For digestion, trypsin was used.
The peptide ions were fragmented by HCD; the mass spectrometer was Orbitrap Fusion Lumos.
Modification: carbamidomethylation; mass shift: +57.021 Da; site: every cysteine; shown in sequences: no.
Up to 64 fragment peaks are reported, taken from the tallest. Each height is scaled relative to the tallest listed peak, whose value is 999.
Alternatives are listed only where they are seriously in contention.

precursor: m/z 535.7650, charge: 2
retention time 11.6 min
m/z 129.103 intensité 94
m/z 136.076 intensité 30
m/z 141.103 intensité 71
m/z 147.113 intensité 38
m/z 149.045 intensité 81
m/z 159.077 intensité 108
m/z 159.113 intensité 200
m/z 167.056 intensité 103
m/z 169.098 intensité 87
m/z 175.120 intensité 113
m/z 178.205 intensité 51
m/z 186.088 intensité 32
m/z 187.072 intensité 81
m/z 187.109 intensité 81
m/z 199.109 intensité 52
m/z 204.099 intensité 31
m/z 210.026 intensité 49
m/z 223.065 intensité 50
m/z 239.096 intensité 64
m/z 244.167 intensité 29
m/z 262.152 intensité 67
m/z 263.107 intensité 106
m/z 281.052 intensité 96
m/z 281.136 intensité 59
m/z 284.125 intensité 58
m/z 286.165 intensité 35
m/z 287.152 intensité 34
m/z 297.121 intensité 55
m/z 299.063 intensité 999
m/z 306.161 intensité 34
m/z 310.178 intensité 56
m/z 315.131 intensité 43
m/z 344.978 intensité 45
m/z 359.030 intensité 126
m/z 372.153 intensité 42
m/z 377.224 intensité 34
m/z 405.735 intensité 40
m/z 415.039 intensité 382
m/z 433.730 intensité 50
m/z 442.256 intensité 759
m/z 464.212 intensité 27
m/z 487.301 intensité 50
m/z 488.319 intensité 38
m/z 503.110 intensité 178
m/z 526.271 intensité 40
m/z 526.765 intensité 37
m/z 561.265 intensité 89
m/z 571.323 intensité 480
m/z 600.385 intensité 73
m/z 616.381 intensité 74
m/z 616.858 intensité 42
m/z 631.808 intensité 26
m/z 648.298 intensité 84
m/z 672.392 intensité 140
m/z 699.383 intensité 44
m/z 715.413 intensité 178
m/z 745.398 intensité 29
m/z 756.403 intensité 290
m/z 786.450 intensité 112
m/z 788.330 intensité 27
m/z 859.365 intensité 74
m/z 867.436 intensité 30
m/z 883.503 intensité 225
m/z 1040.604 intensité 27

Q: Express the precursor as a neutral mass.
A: 1069.515 Da; that is (m/z − 1.00728) times 2.

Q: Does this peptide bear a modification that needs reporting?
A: No modification to report.

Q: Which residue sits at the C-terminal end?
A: The residue is arginine (R).

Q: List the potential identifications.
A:
1. DAQGQPGLER (confidence 99%)

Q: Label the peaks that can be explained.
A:
m/z 571.323: y5+
m/z 756.403: y7+
m/z 175.120: y1+
m/z 159.077: a2+
m/z 187.072: b2+
m/z 297.121: b3-H2O+
m/z 433.730: y8-H2O++
m/z 699.383: y6+
m/z 315.131: b3+
m/z 372.153: b4+
m/z 526.765: p-H2O++
m/z 286.165: y5++
m/z 867.436: y8-NH3+

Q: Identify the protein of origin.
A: Protein transport protein Sec16A (SEC16A, O15027), residues 1047 to 1056.

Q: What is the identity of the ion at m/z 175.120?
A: What appears at m/z 175.120 is y1+, namely the last residue (R), charge 1+.

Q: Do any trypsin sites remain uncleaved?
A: None were missed.

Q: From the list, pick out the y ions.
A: y1, y5, y6 and y7.